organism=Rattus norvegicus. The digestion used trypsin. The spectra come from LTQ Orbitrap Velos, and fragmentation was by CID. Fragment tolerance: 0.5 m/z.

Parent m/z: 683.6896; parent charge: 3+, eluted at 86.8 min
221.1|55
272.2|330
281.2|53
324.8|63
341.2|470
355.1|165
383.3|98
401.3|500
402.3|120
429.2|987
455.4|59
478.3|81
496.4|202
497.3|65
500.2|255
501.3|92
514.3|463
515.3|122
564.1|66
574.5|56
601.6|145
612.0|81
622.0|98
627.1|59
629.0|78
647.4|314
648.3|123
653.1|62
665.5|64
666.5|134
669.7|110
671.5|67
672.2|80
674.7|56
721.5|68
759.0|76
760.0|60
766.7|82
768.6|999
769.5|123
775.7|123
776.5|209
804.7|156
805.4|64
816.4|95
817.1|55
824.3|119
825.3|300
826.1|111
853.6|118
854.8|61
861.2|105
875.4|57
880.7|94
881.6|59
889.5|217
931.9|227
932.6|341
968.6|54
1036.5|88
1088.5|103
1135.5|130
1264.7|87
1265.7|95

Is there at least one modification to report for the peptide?
Negative.

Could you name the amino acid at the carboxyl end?
It is arginine (R).

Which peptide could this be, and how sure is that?
SVTLIPVEEFSAEFVEPR (prob. 99%)

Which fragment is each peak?
  272.2 y2
  383.3 b4-H2O or y3-H2O
  401.3 y3 or b4
  496.4 b5-H2O
  497.3 b5-H2O isotope
  500.2 y4
  501.3 y4 isotope
  514.3 b5
  515.3 b5 isotope
  647.4 y5
  648.3 y5 isotope
  766.7 b14-H2O(2+)
  768.6 y13(2+)
  775.7 b14(2+)
  776.5 y6
  825.3 y14(2+) or b15(2+)
  880.7 b16-H2O(2+)
  889.5 b16(2+)
  931.9 y16(2+)
  968.6 b9

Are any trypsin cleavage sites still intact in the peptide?
No missed sites.